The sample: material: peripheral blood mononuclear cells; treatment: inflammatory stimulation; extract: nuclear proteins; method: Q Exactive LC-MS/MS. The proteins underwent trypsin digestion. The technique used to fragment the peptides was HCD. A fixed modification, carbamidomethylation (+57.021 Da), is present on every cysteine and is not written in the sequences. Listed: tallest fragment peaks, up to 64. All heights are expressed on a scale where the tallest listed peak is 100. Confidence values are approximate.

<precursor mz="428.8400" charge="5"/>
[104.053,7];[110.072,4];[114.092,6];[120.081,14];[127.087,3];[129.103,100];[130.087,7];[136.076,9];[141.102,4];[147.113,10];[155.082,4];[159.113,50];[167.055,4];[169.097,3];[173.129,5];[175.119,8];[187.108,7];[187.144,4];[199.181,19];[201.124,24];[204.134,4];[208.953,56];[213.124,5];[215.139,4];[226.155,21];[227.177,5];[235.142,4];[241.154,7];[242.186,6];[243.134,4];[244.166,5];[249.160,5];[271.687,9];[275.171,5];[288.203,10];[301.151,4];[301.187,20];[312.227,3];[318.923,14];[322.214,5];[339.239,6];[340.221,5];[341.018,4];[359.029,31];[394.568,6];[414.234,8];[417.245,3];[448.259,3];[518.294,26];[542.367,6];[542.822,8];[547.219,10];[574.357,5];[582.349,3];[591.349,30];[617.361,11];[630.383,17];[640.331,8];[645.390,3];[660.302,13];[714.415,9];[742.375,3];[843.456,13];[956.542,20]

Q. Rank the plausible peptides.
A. IKGDMDISVPKLEGDLKGPK
Estimated probability: 99%
Runners-up: none in contention

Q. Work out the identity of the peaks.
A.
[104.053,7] [Imm-M];[110.072,4] [?];[114.092,6] [?];[120.081,14] [?];[127.087,3] [?];[129.103,100] [y1-H2O];[130.087,7] [y1-NH3];[136.076,9] [?];[141.102,4] [b3-H2O²⁺];[147.113,10] [y1];[155.082,4] [?];[159.113,50] [?];[167.055,4] [?];[169.097,3] [?];[173.129,5] [?];[175.119,8] [?];[187.108,7] [?];[187.144,4] [?];[199.181,19] [?];[201.124,24] [?];[204.134,4] [?];[208.953,56] [?];[213.124,5] [?];[215.139,4] [?];[226.155,21] [y2-H2O];[227.177,5] [?];[235.142,4] [?];[241.154,7] [?];[242.186,6] [b2];[243.134,4] [?];[244.166,5] [y2];[249.160,5] [?];[271.687,9] [y5²⁺];[275.171,5] [?];[288.203,10] [?];[301.151,4] [internal KGD];[301.187,20] [y3];[312.227,3] [?];[318.923,14] [?];[322.214,5] [?];[339.239,6] [internal PKL];[340.221,5] [?];[341.018,4] [?];[359.029,31] [?];[394.568,6] [y11³⁺];[414.234,8] [b4];[417.245,3] [?];[448.259,3] [?];[518.294,26] [?];[542.367,6] [y5];[542.822,8] [y10²⁺];[547.219,10] [?];[574.357,5] [?];[582.349,3] [y11-H2O²⁺];[591.349,30] [y11²⁺];[617.361,11] [?];[630.383,17] [?];[640.331,8] [internal PKLEGD];[645.390,3] [?];[660.302,13] [b6];[714.415,9] [y7];[742.375,3] [?];[843.456,13] [y8];[956.542,20] [y9]

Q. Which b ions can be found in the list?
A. b2, b4 and b6.

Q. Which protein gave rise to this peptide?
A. Neuroblast differentiation-associated protein AHNAK (AHNAK, Q09666), residues 4533 to 4552.